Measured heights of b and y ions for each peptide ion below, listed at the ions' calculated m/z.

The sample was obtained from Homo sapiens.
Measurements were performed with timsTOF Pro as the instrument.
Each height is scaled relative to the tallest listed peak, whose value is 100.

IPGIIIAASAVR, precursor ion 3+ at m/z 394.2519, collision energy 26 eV
268.166 66 b3
381.250 87 b4
432.257 91 y4
494.334 100 b5
574.331 47 y6
607.418 89 b6
687.415 55 y7

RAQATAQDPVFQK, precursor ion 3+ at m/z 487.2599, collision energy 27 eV
275.171 19 y2
309.684 15 y5^2
356.204 45 b3
421.709 29 b8^2
422.240 42 y3
427.241 76 b4
431.227 30 y7^2
470.236 22 b9^2
521.308 18 y4
528.289 58 b5
599.326 46 b6
618.361 100 y5
727.385 19 b7
733.388 69 y6
842.411 18 b8
861.446 36 y7
932.484 23 y8
1104.568 26 y10

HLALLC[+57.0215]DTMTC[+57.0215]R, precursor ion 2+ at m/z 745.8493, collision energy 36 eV
251.150 75 b2
322.187 68 b3
435.271 100 b4
436.197 69 y3
548.355 74 b5
668.285 34 y5
783.312 14 y6
823.413 46 b7
943.343 37 y7
1056.427 62 y8
1169.511 32 y9
1240.548 42 y10

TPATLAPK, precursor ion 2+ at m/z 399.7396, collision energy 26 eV
270.145 100 b3
371.193 40 b4
428.287 56 y4
529.334 65 y5
600.372 76 y6
697.424 66 y7

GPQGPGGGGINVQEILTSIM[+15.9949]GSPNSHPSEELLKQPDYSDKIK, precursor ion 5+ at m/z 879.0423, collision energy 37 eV
260.197 46 y2
437.214 31 b5
483.251 100 y8^2
494.236 30 b6
590.351 6 y5
608.279 33 b8
611.327 39 y10^2
665.300 51 b9
667.869 55 y11^2
753.414 31 y6
778.384 30 b10
788.933 38 y13^2
892.427 32 b11
965.494 39 y8
991.496 39 b12
1014.026 65 y17^2
1093.552 48 y9
1119.554 40 b13
1221.647 16 y10
1235.116 28 y22^2
1248.597 52 b14
1334.731 52 y11
1361.681 28 b15

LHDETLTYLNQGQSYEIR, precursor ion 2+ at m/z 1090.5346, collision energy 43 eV
251.150 79 b2
288.203 65 y2
366.177 57 b3
495.220 59 b4
580.309 39 y4
596.267 35 b5
667.341 40 y5
709.352 16 b6
810.399 53 b7
852.421 17 y7
973.463 50 b8
980.480 100 y8
1086.547 50 b9
1094.522 7 y9
1200.589 17 b10
1207.607 56 y10
1370.670 40 y11

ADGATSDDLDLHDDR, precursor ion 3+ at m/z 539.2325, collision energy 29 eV
244.093 26 b3
290.146 19 y2
315.130 18 b4
328.162 28 y5^2
385.675 31 y6^2
405.173 87 y3
416.178 14 b5
442.217 24 y7^2
499.731 42 y8^2
542.232 100 y4
557.244 49 y9^2
600.760 74 y10^2
606.262 28 b12^2
618.237 5 b7
651.284 49 y11^2
655.316 54 y5
686.802 22 y12^2
715.313 49 y13^2
721.289 14 b14^2
770.343 49 y6
772.827 18 y14^2
883.427 20 y7
998.454 54 y8
1113.481 32 y9
1200.513 26 y10